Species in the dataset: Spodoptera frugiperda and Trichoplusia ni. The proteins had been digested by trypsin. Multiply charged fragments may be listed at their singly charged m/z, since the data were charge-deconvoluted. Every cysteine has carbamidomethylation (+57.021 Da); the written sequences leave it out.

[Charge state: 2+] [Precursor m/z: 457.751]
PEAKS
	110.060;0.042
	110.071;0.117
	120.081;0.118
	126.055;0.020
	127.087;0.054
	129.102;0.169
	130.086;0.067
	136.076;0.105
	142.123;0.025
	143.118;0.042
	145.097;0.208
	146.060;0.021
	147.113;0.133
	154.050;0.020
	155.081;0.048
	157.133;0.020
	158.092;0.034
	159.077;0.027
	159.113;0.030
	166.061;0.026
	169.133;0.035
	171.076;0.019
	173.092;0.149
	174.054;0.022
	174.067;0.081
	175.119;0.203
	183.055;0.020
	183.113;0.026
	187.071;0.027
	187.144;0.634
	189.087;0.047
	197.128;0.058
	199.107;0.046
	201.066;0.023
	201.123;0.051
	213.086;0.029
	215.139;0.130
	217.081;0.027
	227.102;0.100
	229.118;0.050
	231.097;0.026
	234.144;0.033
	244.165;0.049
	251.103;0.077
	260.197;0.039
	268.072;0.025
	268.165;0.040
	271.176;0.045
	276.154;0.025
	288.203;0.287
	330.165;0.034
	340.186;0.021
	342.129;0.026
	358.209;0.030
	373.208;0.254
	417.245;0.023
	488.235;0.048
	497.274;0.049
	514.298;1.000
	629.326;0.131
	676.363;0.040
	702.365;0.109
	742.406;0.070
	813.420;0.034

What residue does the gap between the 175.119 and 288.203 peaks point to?
The spacing of 113.084 matches leucine or isoleucine (L/I), whose residue mass is 113.084.

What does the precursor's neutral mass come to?
That works out to 913.487 Da: (m/z − 1.00728) × 2.

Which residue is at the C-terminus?
Arginine, i.e. R.

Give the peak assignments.
a2 (145.097); b2-H2O (155.081); y1-NH3 (158.092); b2 (173.092); y1 (175.119); int. TI-CO (187.144); int. TI-H2O (197.128); int. PE-CO (199.107); int. ID-CO (201.123); int. DP (213.086); int. TI (215.139); int. PE (227.102); int. ID (229.118); b3-H2O (268.165); y2-NH3 (271.176); y2 (288.203); int. TID (330.165); int. PEL (340.186); int. DPE (342.129); y3 (417.245); y4-NH3 (497.274); y4 (514.298); y5 (629.326); y6 (742.406)

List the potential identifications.
* ATIDPELR: secure, 99%

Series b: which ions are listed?
b2.

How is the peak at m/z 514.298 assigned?
m/z 514.298 is assigned as y4, that is, the last 4 residues (PELR), charge 1+.

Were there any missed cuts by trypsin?
The peptide contains none.

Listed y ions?
y1, y2, y3, y4, y5 and y6.